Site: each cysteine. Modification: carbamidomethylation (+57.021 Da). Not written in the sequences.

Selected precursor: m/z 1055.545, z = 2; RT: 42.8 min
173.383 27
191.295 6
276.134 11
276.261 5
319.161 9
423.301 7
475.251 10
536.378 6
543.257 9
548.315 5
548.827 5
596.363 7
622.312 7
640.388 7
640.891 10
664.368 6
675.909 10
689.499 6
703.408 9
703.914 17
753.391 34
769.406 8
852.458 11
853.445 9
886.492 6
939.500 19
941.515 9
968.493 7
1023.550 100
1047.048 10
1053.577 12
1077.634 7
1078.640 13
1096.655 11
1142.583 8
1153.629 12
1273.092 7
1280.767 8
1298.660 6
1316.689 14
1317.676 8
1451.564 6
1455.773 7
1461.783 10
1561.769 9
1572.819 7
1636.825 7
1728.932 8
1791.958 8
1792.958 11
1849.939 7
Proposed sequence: FQILM[Oxidation]YRPLYFFGVGN[Deamidated]K (likely, 65%)
Annotated peaks: 319.161 (y3), 475.251 (y5), 622.312 (y6), 1142.583 (y10), 276.134 (b2), 968.493 (b7), 1023.550 (parent-CH4SO++), 1047.048 (parent-NH3++)

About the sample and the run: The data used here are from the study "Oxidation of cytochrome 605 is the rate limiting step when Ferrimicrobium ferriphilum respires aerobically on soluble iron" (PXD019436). Sample: Ferrimicrobium acidiphilum DSM 19497. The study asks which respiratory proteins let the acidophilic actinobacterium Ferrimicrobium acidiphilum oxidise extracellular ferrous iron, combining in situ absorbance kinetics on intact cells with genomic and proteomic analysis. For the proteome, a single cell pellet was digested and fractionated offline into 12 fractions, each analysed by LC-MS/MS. Recorded for this sample: strain: DSM 19497; material: cells. Digest: trypsin. Acquisition: HCD on Orbitrap Fusion.